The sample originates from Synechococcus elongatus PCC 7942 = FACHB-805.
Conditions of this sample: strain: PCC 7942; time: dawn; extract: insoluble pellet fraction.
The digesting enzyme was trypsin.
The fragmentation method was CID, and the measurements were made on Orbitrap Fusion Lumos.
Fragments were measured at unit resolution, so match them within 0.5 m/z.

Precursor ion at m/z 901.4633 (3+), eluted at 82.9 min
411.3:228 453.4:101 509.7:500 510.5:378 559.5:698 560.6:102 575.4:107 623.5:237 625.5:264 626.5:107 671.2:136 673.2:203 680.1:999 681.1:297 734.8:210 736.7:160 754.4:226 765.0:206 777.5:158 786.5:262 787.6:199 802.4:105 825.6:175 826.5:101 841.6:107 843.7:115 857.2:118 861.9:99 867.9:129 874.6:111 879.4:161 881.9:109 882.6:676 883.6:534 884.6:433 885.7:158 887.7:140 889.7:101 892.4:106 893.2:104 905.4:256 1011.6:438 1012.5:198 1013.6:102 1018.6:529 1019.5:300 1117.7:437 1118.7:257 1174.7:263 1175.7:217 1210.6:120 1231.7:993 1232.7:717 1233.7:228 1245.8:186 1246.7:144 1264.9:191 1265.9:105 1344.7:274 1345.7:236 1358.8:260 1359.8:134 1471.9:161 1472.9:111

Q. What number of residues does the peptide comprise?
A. 22 amino acid residues.

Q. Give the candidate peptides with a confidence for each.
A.
#1 [TMT6plex]-GC[Carbamidomethyl]QSDQIVQILGYEGAETIVHR	0.99

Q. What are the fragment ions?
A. {"y3": 411.3, "y5": 625.5, "y6": 754.4, "y7": 825.6, "y8": 882.6, "y9": 1011.6, "y10": 1174.7, "y11": 1231.7, "y12": 1344.7, "y12++": 673.2, "b3": 575.4, "b5": 777.5, "b6": 905.4, "b7": 1018.6, "b8": 1117.7, "b8++": 559.5, "b9": 1245.8, "b10": 1358.8, "b10++": 680.1, "b11": 1471.9, "b11++": 736.7, "b12++": 765.0, "b21++": 1264.9, "y5 13C": 626.5, "y7 13C": 826.5, "y9 13C": 1012.5, "b7 13C": 1019.5, "b8 13C": 1118.7, "y10 13C": 1175.7, "y11 13C": 1232.7, "b9 13C": 1246.7, "y12 13C": 1345.7, "b10 13C": 1359.8, "b11 13C": 1472.9}

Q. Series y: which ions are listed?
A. y3, y5, y6, y7, y8, y9, y10, y11 and y12.